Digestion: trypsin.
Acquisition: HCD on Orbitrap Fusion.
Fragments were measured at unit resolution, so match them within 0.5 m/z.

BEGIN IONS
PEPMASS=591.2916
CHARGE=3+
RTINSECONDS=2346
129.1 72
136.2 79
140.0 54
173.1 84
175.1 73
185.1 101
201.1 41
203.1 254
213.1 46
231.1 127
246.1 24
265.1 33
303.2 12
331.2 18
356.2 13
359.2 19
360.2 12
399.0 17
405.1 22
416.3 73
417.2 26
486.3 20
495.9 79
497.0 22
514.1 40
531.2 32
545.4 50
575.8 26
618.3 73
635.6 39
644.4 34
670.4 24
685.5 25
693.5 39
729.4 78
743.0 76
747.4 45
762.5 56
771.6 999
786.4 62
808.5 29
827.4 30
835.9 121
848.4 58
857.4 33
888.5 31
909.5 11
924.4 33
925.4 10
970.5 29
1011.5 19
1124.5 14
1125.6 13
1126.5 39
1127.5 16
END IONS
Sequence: TEGGFRLYTESDLQR
Match confidence: 0.99
Mods: none
Monoisotopic mass: 1770.8537 Da
Mass error: -0.4 ppm
Matched intensity: 67%
Bond coverage: 13 of 14
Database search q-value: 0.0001
Precursor neutral mass: 1770.853 Da
Residues the ladder does not order: F5-R6
Explained peaks: imm Y 136.2 | b4++ 173.1 | y1 175.1 | a2 203.1 | b2-H2O 213.1 | b2 231.1 | y2 303.2 | y3 416.3 | y3 M+1 417.2 | y4 531.2 | y5 618.3 | y6-H2O 729.4 | y12++ 743.0 | y6 747.4 | y13++ 771.6 | y14++ 835.9 | y7 848.4 | b8 924.4 | b8 M+1 925.4 | y8 1011.5 | y9 1124.5 | y9 M+1 1125.6